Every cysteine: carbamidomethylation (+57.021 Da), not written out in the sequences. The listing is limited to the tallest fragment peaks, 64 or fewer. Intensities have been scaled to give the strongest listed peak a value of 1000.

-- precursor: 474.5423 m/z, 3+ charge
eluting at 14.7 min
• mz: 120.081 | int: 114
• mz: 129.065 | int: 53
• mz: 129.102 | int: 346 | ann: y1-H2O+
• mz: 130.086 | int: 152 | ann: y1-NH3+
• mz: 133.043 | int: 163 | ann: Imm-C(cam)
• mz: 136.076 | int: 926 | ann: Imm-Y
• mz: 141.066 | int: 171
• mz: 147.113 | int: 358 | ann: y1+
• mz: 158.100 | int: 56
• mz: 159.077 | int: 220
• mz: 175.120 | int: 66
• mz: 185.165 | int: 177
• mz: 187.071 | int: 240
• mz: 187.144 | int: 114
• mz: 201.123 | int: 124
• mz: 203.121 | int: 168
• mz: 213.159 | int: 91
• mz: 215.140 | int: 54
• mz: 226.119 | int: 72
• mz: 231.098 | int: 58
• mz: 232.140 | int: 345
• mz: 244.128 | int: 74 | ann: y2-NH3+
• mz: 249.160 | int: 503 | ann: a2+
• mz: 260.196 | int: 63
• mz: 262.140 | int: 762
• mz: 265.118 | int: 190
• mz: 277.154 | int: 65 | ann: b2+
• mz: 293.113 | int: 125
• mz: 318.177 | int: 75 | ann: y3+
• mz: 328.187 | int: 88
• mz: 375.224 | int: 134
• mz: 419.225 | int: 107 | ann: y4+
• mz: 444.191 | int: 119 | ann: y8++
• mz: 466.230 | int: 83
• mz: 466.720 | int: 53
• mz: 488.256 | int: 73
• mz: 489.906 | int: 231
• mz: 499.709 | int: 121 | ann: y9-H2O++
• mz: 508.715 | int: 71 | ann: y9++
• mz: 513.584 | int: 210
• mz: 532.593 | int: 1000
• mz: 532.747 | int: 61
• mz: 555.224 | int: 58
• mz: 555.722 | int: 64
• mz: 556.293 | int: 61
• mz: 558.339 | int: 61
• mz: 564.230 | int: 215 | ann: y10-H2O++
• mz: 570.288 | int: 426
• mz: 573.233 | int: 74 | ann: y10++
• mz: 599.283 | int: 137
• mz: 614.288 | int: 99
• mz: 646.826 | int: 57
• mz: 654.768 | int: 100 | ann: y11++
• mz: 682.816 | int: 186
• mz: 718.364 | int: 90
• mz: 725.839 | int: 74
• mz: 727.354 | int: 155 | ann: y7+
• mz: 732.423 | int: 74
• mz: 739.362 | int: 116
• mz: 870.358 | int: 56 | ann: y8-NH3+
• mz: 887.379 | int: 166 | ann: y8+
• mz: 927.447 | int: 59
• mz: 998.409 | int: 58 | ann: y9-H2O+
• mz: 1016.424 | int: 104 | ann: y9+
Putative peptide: LYEECGNHTGNK
Assignment confidence: confident
Mods: only the fixed ones
Molecular formula: C58H88N18O22S
Calculated monoisotopic mass: 1420.6041 Da
Precursor error: +0.7 ppm
Share of listed intensity explained: 37%
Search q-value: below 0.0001
Order not shown by the fragments: G6-H8, G10-N11

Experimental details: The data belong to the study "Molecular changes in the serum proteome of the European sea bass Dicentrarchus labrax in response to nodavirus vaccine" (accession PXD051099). Species of origin: Dicentrarchus labrax. The sample: material: blood serum. The peptides result from digestion with trypsin. Mass spectrometer: Orbitrap Exploris 480.